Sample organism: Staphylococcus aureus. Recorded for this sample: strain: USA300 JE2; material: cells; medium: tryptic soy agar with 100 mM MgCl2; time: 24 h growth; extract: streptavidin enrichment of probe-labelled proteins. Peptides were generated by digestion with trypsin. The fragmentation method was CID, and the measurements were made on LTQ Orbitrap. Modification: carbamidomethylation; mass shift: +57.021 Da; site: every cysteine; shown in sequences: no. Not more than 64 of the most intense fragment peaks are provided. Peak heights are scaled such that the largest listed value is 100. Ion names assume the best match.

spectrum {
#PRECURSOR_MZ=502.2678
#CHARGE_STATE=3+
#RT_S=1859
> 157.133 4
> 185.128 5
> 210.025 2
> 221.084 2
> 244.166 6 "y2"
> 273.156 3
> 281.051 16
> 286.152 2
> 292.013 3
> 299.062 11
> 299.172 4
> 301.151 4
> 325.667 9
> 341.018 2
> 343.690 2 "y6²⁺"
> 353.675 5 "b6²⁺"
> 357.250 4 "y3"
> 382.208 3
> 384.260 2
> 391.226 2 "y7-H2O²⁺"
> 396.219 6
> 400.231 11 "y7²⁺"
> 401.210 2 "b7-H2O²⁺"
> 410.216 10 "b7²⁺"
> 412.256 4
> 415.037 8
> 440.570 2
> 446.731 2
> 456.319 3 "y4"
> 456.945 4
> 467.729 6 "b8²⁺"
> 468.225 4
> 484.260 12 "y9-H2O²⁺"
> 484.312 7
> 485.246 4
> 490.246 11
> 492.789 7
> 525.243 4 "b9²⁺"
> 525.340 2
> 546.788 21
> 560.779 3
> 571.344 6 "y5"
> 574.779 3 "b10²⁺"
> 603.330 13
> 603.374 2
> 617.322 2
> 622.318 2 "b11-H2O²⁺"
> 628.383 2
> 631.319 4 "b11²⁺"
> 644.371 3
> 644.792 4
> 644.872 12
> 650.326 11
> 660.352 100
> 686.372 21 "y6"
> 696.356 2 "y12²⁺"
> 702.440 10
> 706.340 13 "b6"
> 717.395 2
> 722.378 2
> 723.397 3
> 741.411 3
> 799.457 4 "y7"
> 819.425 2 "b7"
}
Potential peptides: {"LKDYGELDDVLPK": "secure"}
Molecular formula: C68H109N15O23 | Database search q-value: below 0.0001 | Measured neutral mass: 1503.782 Da | Order not fixed by the main ion series: K2-E6, P12-K13